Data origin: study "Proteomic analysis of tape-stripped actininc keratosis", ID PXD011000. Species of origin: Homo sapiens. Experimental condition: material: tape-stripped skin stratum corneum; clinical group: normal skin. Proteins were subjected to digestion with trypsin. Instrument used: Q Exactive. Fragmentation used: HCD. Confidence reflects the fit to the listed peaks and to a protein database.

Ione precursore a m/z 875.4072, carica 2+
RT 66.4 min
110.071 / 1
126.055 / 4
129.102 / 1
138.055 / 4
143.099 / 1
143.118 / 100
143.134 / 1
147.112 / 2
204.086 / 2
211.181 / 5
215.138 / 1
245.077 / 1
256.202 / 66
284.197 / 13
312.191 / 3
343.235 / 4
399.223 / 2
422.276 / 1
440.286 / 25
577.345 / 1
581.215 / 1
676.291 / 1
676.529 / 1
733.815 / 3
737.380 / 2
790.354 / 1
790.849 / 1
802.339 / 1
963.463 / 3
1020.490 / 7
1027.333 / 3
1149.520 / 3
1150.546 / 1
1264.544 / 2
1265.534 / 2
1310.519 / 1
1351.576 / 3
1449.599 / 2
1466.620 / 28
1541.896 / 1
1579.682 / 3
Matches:
* (cam)-IIDSDEGPEC(cam)HPPVK: 65%
What each peak is:
110.071  immonium H
129.102  y1-H2O
143.118  a1
147.112  y1
245.077  DE internal
256.202  a2
284.197  b2
343.235  y3
399.223  b3
422.276  y4-H2O
440.286  y4
577.345  y5
676.291  y12++
733.815  y13++
737.380  y6
790.354  y14++
790.849  y14++ isotope
963.463  y8
1020.490  y9
1149.520  y10
1264.544  y11
1310.519  b11
1351.576  y12
1449.599  y13-NH3
1466.620  y13
1579.682  y14